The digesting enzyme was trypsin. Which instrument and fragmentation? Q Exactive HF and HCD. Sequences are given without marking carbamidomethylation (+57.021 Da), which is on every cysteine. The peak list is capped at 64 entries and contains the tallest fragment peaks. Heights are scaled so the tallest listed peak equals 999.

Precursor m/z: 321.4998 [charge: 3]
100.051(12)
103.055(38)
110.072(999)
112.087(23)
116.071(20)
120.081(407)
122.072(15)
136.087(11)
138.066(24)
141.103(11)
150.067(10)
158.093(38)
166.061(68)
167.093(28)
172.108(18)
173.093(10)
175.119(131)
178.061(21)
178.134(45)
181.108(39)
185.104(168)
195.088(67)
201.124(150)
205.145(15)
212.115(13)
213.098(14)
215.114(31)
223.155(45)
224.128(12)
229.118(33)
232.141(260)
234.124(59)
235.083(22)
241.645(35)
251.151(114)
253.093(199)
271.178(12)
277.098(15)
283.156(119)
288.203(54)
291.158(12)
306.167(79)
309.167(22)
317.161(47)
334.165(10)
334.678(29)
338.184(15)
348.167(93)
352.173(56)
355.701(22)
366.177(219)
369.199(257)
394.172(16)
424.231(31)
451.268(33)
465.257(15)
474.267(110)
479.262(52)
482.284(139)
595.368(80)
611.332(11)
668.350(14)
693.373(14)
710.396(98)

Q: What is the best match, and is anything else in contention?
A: FFGHGELR (almost certain)

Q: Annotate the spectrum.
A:
Imm-H 110.072
Imm-F 120.081
y1 175.119
y4 474.267
y5^2 306.167
y2 288.203
y1-NH3 158.093
y6^2 334.678
Imm-R-NH3 112.087
y6 668.350
y2-NH3 271.178
y5 611.332

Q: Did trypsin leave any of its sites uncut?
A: The peptide contains none.

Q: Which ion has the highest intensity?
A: The ion Imm-H accounts for m/z 110.072: the immonium ion of histidine.

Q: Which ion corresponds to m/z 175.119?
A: m/z 175.119, ion y1, the last residue (R), charge 1+.